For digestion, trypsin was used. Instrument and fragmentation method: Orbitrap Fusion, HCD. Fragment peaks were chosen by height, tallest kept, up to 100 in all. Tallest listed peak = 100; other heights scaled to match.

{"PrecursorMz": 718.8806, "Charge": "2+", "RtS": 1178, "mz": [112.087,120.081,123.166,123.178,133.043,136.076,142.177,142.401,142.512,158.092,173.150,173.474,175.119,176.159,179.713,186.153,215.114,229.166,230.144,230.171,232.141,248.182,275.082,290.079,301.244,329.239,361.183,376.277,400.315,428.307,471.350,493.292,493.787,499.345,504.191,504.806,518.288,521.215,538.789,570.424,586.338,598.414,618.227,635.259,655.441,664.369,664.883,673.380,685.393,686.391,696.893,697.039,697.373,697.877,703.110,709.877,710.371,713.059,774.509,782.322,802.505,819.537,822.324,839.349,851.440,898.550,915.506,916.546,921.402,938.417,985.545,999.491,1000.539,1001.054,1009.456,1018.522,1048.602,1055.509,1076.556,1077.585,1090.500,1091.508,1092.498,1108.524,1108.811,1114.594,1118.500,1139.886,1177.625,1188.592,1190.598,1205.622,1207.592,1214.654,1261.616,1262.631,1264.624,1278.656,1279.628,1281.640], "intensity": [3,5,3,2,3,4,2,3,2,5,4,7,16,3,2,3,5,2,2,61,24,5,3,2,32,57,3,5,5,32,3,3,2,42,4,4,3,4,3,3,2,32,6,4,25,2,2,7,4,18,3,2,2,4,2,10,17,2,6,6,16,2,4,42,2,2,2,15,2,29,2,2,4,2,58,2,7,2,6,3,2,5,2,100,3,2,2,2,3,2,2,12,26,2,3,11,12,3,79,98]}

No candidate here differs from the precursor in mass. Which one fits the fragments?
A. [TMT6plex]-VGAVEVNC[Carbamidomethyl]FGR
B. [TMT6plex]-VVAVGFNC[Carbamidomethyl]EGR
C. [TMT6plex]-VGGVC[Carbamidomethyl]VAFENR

Option B.

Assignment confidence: 99%
Assigned peaks:
Imm-R-NH3 112.087
Imm-F 120.081
Imm-C(cam) 133.043
y1-NH3 158.092
y1 175.119
y2-NH3 215.114
cleaved tag 230.171
y2 232.141
int. NC[Carbamidomethyl] 275.082
int. C[Carbamidomethyl]E 290.079
a1 301.244
b1 329.239
y3 361.183
a2 400.315
b2 428.307
a3 471.350
b3 499.345
y4-NH3 504.191
y4 521.215
b4 598.414
y5-NH3 618.227
y5 635.259
b5 655.441
precursor-H2O^2 709.877
precursor-NH3^2 710.371
a6 774.509
y6 782.322
b6 802.505
y7-NH3 822.324
y7 839.349
b7 916.546
y8 938.417
y9 1009.456
y10 1108.524
a9 1177.625
b9-NH3 1188.592
b9 1205.622
b10 1262.631